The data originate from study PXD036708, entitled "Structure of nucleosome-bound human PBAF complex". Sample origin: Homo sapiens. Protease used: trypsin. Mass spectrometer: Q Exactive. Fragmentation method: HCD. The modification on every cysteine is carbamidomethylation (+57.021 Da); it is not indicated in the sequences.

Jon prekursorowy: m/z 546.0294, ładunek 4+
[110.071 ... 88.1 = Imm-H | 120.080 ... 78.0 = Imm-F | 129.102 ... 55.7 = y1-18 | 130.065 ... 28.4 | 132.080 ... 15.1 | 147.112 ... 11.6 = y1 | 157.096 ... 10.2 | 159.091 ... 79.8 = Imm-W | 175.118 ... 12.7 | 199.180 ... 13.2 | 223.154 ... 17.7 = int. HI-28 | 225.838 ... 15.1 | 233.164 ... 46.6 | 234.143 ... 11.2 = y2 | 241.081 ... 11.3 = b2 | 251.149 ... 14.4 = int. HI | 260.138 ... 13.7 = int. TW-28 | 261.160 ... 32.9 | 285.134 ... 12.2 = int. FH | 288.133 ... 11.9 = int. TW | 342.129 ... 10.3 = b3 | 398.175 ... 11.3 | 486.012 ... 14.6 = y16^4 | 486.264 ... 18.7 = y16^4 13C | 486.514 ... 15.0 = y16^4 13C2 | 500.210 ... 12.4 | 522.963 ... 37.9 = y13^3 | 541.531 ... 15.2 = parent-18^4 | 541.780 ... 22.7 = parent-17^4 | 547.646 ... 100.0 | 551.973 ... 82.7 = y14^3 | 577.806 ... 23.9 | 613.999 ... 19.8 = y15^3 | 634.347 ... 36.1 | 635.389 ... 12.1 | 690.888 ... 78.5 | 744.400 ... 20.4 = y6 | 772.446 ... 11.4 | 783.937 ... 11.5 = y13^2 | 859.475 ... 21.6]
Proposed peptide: [Gln->pyro-Glu]-QETWSPFHISLKPYHISK
Chance of being right: 90%
Other possibilities: none
Modified residues: cyclisation to pyroglutamate on the N-terminus; Formula: C104H149N25O27; Calculated mass: 2180.1055 Da; Precursor error: -7.8 ppm; Matched intensity: 58%; Backbone bonds with an ion: 7 of 17; From protein: Chromatin-remodeling ATPase INO80 (INO80, Q9ULG1); Order not fixed by the main ion series: Q1-E2, P6-K12, P13-I16